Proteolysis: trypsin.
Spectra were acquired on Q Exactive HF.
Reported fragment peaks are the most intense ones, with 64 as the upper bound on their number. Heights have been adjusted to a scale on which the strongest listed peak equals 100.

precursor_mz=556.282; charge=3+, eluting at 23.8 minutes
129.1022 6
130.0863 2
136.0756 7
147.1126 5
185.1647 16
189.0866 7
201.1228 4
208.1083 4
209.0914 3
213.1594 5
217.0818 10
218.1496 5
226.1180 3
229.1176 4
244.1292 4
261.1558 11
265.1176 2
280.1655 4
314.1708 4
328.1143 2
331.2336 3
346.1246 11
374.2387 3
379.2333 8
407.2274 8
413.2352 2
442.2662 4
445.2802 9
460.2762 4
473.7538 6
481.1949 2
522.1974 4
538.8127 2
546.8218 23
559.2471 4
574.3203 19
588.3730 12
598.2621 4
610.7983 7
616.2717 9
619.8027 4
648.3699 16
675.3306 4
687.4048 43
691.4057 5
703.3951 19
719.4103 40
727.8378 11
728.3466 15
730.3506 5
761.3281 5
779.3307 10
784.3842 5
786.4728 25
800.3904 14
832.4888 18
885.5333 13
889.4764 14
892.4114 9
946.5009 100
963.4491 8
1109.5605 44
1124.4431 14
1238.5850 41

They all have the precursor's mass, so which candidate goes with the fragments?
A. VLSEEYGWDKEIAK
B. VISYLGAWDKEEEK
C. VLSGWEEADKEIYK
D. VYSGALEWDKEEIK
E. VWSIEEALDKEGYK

Answer: A

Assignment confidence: almost certain, 99%
Annotated peaks:
mz,ion
147.1126,y1 +K
218.1496,y2 +A
331.2336,y3 +I
460.2762,y4 +E
588.3730,y5 +K
703.3951,y6 +D
889.4764,y7 +W
946.5009,y8 +G
473.7538,y8(2+)
1109.5605,y9 +Y
619.8027,y10(2+) +E
727.8378,y12(2+) +SE
784.3842,y13(2+) +L
213.1594,b2 +VL
129.1022,y1-H2O
130.0863,y1-NH3
201.1228,y2-NH3
442.2662,y4-H2O
610.7983,y10-H2O(2+)
185.1647,a2
189.0866,internal SE-CO
217.0818,internal SE
244.1292,internal DK
314.1708,internal EIA
328.1143,internal SEE-H2O
346.1246,internal SEE
522.1974,internal YGWD
559.2471,internal WDKE
136.0756,immonium Y
Probably co-isolated: QPVVLEAINK (2+), giving b2 226.1180, y2 261.1558, y3 374.2387, y5 574.3203, y6 687.4048, y7 786.4728, y8 885.5333